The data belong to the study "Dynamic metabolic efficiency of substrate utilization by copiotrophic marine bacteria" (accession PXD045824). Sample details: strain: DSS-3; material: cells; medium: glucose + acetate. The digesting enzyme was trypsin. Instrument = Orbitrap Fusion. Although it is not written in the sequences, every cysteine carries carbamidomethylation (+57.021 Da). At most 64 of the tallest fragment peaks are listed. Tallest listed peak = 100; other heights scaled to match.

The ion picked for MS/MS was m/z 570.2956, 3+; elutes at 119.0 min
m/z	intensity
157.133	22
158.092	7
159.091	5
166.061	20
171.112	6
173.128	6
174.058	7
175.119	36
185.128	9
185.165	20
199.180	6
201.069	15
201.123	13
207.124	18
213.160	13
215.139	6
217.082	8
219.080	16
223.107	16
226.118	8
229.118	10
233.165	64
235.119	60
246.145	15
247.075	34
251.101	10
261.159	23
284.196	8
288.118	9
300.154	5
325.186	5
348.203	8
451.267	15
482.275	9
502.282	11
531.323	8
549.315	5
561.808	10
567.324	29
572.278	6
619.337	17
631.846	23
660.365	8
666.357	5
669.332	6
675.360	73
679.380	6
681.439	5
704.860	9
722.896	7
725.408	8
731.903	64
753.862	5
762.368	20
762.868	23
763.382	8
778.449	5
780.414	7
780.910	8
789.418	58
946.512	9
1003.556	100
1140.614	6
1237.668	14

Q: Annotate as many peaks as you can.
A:
675.360 y12++
731.903 y13++
789.418 y14++
175.119 y1
247.075 b2
567.324 y10++
631.846 y11++
219.080 a2
946.512 y8-NH3
482.275 y8++
288.118 SEA internal
780.910 y14-NH3++
660.365 y6
531.323 y5
780.414 y14-H2O++
158.092 y1-NH3
722.896 y13-H2O++
666.357 y12-H2O++
300.154 EAV internal

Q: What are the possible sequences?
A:
1) MDLSEAVFREVGLSR (99%)
Probably mixed in: FLVLPHPQVLDYIR, charge 3, m/z 570.66; its peaks: b2 261.159, y3 451.267, y5 679.380, y6 778.449, y8 1003.556, y9 1140.614, y10 1237.668